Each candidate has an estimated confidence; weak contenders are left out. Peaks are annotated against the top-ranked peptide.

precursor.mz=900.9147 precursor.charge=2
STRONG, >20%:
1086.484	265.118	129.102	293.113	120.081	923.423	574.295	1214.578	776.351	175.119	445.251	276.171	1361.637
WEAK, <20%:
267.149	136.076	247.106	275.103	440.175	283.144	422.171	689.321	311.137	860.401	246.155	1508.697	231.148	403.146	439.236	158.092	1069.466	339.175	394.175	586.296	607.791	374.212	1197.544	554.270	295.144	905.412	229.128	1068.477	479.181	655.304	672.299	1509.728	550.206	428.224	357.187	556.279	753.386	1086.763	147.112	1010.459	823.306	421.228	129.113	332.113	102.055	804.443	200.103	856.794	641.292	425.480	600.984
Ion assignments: 175.119 [y1+] | 246.155 [y2+] | 374.212 [y3+] | 445.251 [y4+] | 574.295 [y5+] | 689.321 [y6+] | 776.351 [y7+] | 923.423 [y8+] | 1086.484 [y9+] | 1214.578 [y10+] | 607.791 [y10++] | 1361.637 [y11+] | 1508.697 [y12+] | 293.113 [b2+] | 440.175 [b3+] | 158.092 [y1-NH3+] | 229.128 [y2-NH3+] | 357.187 [y3-NH3+] | 428.224 [y4-NH3+] | 556.279 [y5-H2O+] | 672.299 [y6-NH3+] | 905.412 [y8-H2O+] | 1068.477 [y9-H2O+] | 1069.466 [y9-NH3+] | 1197.544 [y10-NH3+] | 275.103 [b2-H2O+] | 422.171 [b3-H2O+] | 860.401 [b6-H2O+] | 102.055 [a1+] | 265.118 [a2+] | 200.103 [internal AQ] | 267.149 [internal FF-CO] | 276.171 [internal FK] | 283.144 [internal YF-CO] | 295.144 [internal FF] | 311.137 [internal YF] | 403.146 [internal SDEA] | 439.236 [internal FKY] | 120.081 [Imm-F] | 129.113 [Imm-R] | 136.076 [Imm-Y]
Possible peptides: {"EYFFKYFSDEAQAR": 0.99}
PTMs: none
Calculated monoisotopic mass: 1799.8155 Da
Precursor mass error: -0.4 ppm
Intensity explained: 83%
Bonds covered: 12 of 13
Neutral mass: 1799.815 Da
Order not shown by the fragments: E1-Y2

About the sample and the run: Conditions of this sample: run type: standard. Tandem mass spectra were obtained by HCD. Source: synthetic peptides.